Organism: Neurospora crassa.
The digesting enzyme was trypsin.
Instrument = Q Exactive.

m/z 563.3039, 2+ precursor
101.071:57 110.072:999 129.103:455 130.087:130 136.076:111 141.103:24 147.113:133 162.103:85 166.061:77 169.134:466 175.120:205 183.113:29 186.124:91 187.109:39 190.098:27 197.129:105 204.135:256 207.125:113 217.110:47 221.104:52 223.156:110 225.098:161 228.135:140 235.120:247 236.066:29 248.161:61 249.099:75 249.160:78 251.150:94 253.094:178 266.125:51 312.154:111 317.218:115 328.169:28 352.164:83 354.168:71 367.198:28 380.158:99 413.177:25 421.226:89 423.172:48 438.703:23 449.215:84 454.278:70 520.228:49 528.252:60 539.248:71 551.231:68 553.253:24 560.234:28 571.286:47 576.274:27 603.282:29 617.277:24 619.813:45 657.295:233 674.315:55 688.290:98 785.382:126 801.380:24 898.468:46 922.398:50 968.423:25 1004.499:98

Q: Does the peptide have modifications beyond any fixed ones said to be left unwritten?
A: None.

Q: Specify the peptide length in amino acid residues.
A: Its length is 9 residues.

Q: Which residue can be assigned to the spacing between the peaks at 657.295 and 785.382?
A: A residue mass of 128.095, that of lysine (K), matches the observed gap of 128.087.

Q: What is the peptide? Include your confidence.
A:
- LNLKEESHR (confidence 0.99)

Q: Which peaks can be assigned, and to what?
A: 110.072 is immonium H; 657.295 is y5; 175.120 is y1; 228.135 is b2; 785.382 is y6; 528.252 is y4; 898.468 is y7

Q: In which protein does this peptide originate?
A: Dolichyl-diphosphooligosaccharide--protein glycosyltransferase subunit WBP1 (NCU00669, Q7SHY4), residues 361 to 369.

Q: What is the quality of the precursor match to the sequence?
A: Theory gives m/z 563.3042; the error is then -0.5 ppm.

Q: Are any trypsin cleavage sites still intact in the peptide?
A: The missed-cleavage count is 1, with no cut after K4.